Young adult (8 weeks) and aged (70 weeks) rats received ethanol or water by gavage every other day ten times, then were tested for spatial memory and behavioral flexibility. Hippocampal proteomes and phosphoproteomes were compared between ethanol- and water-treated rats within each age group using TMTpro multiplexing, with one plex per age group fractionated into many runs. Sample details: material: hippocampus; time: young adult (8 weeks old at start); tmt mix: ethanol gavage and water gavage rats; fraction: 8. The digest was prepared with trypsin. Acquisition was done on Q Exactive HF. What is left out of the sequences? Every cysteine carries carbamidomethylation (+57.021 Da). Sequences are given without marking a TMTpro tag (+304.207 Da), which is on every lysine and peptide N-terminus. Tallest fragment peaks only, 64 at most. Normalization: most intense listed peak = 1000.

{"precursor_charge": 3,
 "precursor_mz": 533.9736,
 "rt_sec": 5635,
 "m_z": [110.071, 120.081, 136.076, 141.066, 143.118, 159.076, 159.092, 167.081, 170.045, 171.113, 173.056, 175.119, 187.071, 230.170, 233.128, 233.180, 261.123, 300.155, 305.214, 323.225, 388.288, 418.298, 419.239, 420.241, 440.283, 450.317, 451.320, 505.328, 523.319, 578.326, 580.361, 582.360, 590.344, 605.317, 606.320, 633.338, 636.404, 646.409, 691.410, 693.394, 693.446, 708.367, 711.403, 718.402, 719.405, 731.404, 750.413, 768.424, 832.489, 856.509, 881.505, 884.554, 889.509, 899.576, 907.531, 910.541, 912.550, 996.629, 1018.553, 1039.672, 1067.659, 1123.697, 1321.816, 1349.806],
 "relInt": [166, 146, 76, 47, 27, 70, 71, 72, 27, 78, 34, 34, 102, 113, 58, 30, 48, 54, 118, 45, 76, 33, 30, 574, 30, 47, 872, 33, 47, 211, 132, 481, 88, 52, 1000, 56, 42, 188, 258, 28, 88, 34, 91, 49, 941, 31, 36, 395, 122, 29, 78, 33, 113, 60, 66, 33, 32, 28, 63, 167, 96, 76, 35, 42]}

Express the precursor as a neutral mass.
1598.899 Da; that is (m/z − 1.00728) times 3.

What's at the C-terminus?
Lysine (K).

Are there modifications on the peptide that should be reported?
Negative.

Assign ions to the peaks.
451.320 is y1 +K; 582.360 is y2 +M; 711.403 is y3 +E; 768.424 is y4 +G; 881.505 is y5 +L; 420.241 is b1 +D; 606.320 is b2 +W; 719.405 is b3 +I; 832.489 is b4 +L; 889.509 is b5 +G; 1018.553 is b6 +E; 693.394 is y3-H2O; 750.413 is y4-H2O; 578.326 is a2; 691.410 is a3; 143.118 is int LG-CO; 159.076 is int GE-CO; 171.113 is int LG; 187.071 is int GE; 300.155 is int LGE; 159.092 is W immonium; 305.214 is intact tag

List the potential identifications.
DWILGEMK
Probability: 99%

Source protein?
NADH dehydrogenase [ubiquinone] flavoprotein 1, mitochondrial (Ndufv1, A0A8I6ALF5), residues 74 to 81.

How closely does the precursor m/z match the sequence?
The m/z calculates to 533.9735, so the error is +0.1 ppm.